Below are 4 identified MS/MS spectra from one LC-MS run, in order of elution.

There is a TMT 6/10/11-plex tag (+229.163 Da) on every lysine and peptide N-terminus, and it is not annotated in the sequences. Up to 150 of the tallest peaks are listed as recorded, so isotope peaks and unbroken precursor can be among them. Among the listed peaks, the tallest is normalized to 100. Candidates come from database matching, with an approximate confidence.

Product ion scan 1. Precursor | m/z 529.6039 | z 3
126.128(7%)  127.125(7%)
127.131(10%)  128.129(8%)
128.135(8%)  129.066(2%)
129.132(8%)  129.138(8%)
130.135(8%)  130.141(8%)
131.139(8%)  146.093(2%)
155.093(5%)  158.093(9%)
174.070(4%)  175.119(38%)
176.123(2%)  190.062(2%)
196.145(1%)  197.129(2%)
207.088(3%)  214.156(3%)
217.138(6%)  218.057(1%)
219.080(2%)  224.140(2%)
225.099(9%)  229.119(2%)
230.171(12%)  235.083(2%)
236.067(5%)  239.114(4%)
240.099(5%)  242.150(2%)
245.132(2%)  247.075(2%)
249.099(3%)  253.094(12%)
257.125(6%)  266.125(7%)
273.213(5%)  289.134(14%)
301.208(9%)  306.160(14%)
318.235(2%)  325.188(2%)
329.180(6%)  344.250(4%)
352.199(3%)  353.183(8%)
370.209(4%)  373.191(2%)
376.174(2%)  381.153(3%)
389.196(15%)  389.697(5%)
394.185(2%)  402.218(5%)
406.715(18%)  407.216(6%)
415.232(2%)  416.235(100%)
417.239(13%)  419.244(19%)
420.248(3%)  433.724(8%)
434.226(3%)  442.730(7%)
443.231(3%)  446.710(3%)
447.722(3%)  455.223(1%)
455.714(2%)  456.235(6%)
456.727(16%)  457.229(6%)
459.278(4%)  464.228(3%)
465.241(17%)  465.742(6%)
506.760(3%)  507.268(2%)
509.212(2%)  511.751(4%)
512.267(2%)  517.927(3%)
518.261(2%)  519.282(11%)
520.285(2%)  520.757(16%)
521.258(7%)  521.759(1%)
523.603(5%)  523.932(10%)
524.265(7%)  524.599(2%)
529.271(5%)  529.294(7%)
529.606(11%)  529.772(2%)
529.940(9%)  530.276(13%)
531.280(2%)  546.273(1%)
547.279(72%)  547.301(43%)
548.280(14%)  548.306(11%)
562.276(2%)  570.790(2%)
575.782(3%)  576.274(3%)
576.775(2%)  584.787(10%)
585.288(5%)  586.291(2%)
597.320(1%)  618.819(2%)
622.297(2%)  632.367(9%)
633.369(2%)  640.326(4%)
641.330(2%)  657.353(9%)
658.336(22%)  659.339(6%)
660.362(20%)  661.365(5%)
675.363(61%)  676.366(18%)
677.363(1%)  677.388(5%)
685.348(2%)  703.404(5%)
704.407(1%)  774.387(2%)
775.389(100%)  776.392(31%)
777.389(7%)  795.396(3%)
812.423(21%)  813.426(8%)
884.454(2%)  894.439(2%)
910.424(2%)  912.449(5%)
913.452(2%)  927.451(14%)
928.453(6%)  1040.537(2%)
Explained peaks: 175.119 y1, 306.160 y2, 419.244 y3, 547.301 y4, 675.363 y5, 812.423 y6, 406.715 y6 2+, 927.451 y7, 464.228 y7 2+, 1040.537 y8, 301.208 b1, 416.235 b2, 547.279 b3, 660.362 b4, 775.389 b5, 912.449 b6, 456.727 b6 2+, 520.757 b7 2+, 584.787 b8 2+, 158.093 y1-NH3, 289.134 y2-NH3, 402.218 y3-NH3, 529.294 y4-H2O, 658.336 y5-NH3, 795.396 y6-NH3, 910.424 y7-NH3, 455.223 y7-H2O 2+, 455.714 y7-NH3 2+, 894.439 b6-H2O, 447.722 b6-H2O 2+, 511.751 b7-H2O 2+, 575.782 b8-H2O 2+, 576.274 b8-NH3 2+, 273.213 a1, 519.282 a3, 632.367 a4, 884.454 a6, 523.603 prec-H2O 3+, 523.932 prec-NH3 3+, 529.606 prec 3+, 214.156 internal-QL-CO, 217.138 internal-MI-CO, 219.080 internal-DM-CO, 225.099 internal-DH-CO, 229.119 internal-ID, 242.150 internal-QL, 245.132 internal-MI, 247.075 internal-DM, 253.094 internal-DH, 257.125 internal-QQ, 266.125 internal-HQ, 370.209 internal-QQL, 373.191 internal-QLM, 381.153 internal-DHQ, 394.185 internal-HQQ, 507.268 internal-HQQL, 509.212 internal-DHQQ, 230.171 tag ion, 126.128 reporter, 127.125 reporter, 127.131 reporter, 128.129 reporter, 128.135 reporter, 129.132 reporter, 129.138 reporter, 130.135 reporter, 130.141 reporter, 131.139 reporter, 176.123 y1 M+1, 407.216 y6 2+ M+1, 417.239 b2 M+1, 420.248 y3 M+1, 457.229 b6 2+ M+1, 520.285 a3 M+1, 521.258 b7 2+ M+1, 521.759 b7 2+ M+2, 524.265 prec-NH3 3+ M+1, 524.599 prec-NH3 3+ M+2, 529.940 prec 3+ M+1, 530.276 prec 3+ M+2, 548.280 b3 M+1, 548.306 y4 M+1, 576.775 b8-NH3 2+ M+1, 585.288 b8 2+ M+1, 633.369 a4 M+1, 659.339 y5-NH3 M+1, 661.365 b4 M+1, 676.366 y5 M+1, 776.392 b5 M+1, 777.389 b5 M+2, 813.426 y6 M+1, 913.452 b6 M+1, 928.453 y7 M+1
Proposed sequence: ADMIDHQQLMR (very high, 99%)

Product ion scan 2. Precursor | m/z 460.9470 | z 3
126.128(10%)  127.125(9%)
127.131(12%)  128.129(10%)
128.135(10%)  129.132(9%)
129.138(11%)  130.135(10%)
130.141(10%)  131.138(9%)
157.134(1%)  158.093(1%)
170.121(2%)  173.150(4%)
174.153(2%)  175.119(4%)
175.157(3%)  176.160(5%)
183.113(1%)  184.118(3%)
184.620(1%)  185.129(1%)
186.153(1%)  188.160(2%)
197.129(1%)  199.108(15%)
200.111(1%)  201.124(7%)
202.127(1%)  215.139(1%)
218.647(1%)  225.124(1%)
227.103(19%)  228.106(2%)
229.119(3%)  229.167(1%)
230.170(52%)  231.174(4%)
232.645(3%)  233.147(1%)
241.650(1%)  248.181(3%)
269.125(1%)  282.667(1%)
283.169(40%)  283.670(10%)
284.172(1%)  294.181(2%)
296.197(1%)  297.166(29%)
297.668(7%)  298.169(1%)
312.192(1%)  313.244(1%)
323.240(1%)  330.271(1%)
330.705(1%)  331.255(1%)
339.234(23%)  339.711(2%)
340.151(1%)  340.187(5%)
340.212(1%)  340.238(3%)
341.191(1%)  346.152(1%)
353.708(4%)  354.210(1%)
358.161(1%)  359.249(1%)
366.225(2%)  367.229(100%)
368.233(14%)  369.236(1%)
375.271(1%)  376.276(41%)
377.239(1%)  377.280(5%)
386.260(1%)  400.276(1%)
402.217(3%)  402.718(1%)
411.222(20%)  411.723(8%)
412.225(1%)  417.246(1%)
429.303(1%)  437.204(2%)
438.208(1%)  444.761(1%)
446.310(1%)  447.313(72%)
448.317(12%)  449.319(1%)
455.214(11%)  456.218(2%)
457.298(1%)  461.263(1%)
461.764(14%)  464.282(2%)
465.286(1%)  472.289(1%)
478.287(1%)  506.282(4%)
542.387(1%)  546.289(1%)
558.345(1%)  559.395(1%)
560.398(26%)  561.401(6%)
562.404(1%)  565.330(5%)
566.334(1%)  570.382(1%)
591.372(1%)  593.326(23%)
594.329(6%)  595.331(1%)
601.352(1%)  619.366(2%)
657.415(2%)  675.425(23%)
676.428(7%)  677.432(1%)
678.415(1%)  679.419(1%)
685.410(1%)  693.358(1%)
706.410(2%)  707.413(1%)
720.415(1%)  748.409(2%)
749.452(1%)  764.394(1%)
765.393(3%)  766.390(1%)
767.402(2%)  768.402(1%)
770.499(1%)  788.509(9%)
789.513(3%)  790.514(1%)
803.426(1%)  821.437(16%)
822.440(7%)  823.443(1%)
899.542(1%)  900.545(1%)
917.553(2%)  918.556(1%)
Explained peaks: 376.276 y1, 447.313 y2, 560.398 y3, 675.425 y4, 788.509 y5, 917.553 y6, 367.229 b1, 184.118 b1 2+, 464.282 b2, 232.645 b2 2+, 593.326 b3, 297.166 b3 2+, 706.410 b4, 353.708 b4 2+, 821.437 b5, 411.222 b5 2+, 359.249 y1-NH3, 429.303 y2-H2O, 542.387 y3-H2O, 657.415 y4-H2O, 770.499 y5-H2O, 899.542 y6-H2O, 803.426 b5-H2O, 402.217 b5-H2O 2+, 339.234 a1, 565.330 a3, 678.415 a4, 157.134 internal-LA-CO, 185.129 internal-LA, 199.108 internal-PE-CO, 201.124 internal-LD-CO, 227.103 internal-PE, 229.119 internal-LD, 340.151 internal-ELD-H2O, 340.187 internal-PEL, 358.161 internal-ELD, 455.214 internal-PELD, 230.170 tag ion, 126.128 reporter, 127.125 reporter, 127.131 reporter, 128.129 reporter, 128.135 reporter, 129.132 reporter, 129.138 reporter, 130.135 reporter, 130.141 reporter, 131.138 reporter, 184.620 b1 2+ M+1, 200.111 internal-PE-CO M+1, 202.127 internal-LD-CO M+1, 228.106 internal-PE M+1, 231.174 tag ion M+1, 233.147 b2 2+ M+1, 297.668 b3 2+ M+1, 298.169 b3 2+ M+2, 341.191 internal-PEL M+1, 354.210 b4 2+ M+1, 368.233 b1 M+1, 369.236 b1 M+2, 377.280 y1 M+1, 402.718 b5-H2O 2+ M+1, 411.723 b5 2+ M+1, 412.225 b5 2+ M+2, 448.317 y2 M+1, 449.319 y2 M+2, 456.218 internal-PELD M+1, 465.286 b2 M+1, 561.401 y3 M+1, 562.404 y3 M+2, 566.334 a3 M+1, 594.329 b3 M+1, 595.331 b3 M+2, 676.428 y4 M+1, 677.432 y4 M+2, 679.419 a4 M+1, 707.413 b4 M+1, 789.513 y5 M+1, 790.514 y5 M+2, 822.440 b5 M+1, 823.443 b5 M+2, 900.545 y6-H2O M+1, 918.556 y6 M+1
Proposed sequence: HPELDLAK (very high, 99%)

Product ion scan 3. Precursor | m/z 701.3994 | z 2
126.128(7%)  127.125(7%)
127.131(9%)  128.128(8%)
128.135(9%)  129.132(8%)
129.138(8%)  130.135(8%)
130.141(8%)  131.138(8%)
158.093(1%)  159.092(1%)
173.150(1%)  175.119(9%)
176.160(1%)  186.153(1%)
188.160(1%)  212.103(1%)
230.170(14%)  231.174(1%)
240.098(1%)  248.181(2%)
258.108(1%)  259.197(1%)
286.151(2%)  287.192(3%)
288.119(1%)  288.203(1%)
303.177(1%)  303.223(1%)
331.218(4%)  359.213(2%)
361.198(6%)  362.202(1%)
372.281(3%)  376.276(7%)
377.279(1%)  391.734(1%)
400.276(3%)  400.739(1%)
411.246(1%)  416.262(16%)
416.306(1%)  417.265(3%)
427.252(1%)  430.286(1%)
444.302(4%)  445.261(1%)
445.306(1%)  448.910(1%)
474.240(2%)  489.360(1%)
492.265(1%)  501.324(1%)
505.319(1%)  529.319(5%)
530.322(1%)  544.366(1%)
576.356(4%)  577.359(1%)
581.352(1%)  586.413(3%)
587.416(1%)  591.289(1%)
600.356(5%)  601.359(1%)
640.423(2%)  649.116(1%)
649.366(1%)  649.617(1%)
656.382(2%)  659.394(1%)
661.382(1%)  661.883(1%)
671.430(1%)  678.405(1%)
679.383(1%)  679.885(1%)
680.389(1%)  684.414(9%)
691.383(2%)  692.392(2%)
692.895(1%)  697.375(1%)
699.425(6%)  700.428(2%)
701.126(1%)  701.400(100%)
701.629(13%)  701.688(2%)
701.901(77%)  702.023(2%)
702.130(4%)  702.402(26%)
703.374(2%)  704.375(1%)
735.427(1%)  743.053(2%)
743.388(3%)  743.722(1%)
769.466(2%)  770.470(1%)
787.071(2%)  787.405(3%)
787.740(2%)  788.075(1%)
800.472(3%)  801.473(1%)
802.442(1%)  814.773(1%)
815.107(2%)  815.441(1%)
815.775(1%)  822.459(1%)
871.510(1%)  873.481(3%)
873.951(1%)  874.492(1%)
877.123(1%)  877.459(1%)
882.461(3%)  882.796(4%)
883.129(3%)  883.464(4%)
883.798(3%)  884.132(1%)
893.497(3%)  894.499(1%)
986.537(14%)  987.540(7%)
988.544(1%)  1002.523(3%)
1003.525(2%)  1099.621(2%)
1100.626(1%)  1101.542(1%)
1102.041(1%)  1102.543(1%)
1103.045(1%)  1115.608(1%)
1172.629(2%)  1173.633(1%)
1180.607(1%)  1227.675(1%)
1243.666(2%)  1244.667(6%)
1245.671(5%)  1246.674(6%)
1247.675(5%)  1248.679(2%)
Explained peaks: 175.119 y1, 303.177 y2, 416.262 y3, 703.374 y6, 802.442 y7, 873.481 y8, 1002.523 y9, 1115.608 y10, 287.192 b1, 400.276 b2, 529.319 b3, 600.356 b4, 699.425 b5, 800.472 b6, 871.510 b7, 986.537 b8, 1099.621 b9, 1227.675 b10, 158.093 y1-NH3, 286.151 y2-NH3, 259.197 a1, 372.281 a2, 501.324 a3, 671.430 a5, 692.392 prec-H2O 2+, 701.400 prec 2+, 288.119 internal-TAD, 230.170 tag ion, 126.128 reporter, 127.125 reporter, 127.131 reporter, 128.128 reporter, 128.135 reporter, 129.132 reporter, 129.138 reporter, 130.135 reporter, 130.141 reporter, 131.138 reporter, 231.174 tag ion M+1, 417.265 y3 M+1, 530.322 b3 M+1, 601.359 b4 M+1, 692.895 prec-H2O 2+ M+1, 700.428 b5 M+1, 701.901 prec 2+ M+1, 702.402 prec 2+ M+2, 704.375 y6 M+1, 801.473 b6 M+1, 874.492 y8 M+1, 987.540 b8 M+1, 988.544 b8 M+2, 1003.525 y9 M+1, 1100.626 b9 M+1
Proposed sequence: GIEAVTADLQR (very high, 99%)

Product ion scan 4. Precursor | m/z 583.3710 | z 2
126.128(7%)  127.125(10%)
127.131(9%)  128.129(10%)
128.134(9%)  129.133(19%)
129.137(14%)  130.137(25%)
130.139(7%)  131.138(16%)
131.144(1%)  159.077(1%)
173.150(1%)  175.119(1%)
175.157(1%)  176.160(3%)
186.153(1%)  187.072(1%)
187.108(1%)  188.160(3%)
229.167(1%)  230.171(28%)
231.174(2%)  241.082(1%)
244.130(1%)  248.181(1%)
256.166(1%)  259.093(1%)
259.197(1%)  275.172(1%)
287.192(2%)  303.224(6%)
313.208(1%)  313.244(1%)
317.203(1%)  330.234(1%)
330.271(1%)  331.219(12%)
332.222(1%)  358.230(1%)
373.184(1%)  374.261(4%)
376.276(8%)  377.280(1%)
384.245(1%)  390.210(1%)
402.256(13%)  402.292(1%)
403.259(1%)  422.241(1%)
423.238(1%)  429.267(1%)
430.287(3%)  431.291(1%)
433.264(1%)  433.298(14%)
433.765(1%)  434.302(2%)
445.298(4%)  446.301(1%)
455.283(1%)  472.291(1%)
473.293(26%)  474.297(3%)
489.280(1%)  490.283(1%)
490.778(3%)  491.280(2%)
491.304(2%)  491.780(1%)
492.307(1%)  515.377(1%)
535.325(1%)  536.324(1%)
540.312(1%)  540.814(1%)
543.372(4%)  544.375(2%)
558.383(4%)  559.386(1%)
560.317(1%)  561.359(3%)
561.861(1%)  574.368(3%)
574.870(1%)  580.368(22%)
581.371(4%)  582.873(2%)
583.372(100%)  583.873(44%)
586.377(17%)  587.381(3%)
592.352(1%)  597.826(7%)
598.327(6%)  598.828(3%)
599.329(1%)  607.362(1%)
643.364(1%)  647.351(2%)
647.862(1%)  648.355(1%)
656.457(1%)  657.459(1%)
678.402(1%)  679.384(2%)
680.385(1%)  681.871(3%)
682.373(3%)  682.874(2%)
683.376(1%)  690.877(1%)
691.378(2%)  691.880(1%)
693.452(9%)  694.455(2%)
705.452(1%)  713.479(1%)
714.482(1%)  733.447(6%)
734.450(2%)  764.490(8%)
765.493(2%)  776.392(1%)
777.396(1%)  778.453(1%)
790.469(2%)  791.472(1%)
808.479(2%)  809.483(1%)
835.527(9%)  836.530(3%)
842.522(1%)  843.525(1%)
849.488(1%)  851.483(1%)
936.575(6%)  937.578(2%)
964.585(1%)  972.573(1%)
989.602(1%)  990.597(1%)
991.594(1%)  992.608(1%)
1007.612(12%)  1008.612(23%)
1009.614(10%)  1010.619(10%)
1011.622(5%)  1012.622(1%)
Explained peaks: 376.276 y1, 433.298 y2, 580.368 y3, 693.452 y4, 764.490 y5, 835.527 y6, 331.219 b1, 402.256 b2, 473.293 b3, 586.377 b4, 733.447 b5, 790.469 b6, 384.245 b2-H2O, 455.283 b3-H2O, 303.224 a1, 374.261 a2, 445.298 a3, 558.383 a4, 705.452 a5, 574.368 prec-H2O 2+, 583.372 prec 2+, 256.166 internal-AAI, 230.171 tag ion, 126.128 reporter, 127.125 reporter, 127.131 reporter, 128.129 reporter, 128.134 reporter, 129.133 reporter, 129.137 reporter, 130.137 reporter, 130.139 reporter, 131.138 reporter, 131.144 reporter, 231.174 tag ion M+1, 332.222 b1 M+1, 377.280 y1 M+1, 403.259 b2 M+1, 434.302 y2 M+1, 446.301 a3 M+1, 474.297 b3 M+1, 559.386 a4 M+1, 574.870 prec-H2O 2+ M+1, 581.371 y3 M+1, 583.873 prec 2+ M+1, 587.381 b4 M+1, 694.455 y4 M+1, 734.450 b5 M+1, 765.493 y5 M+1, 791.472 b6 M+1, 836.530 y6 M+1
Proposed sequence: TAAIFGK (very high, 99%)

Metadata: Organism(s): Drosophila melanogaster. Sample details: run type: fraction series; strain: w1118; material: thorax (skeletal muscle), male; mixed conditions: age 1 week and 8 weeks; fraction: 14. The protease here was trypsin. Spectra were acquired by HCD fragmentation; the instrument was Orbitrap Fusion.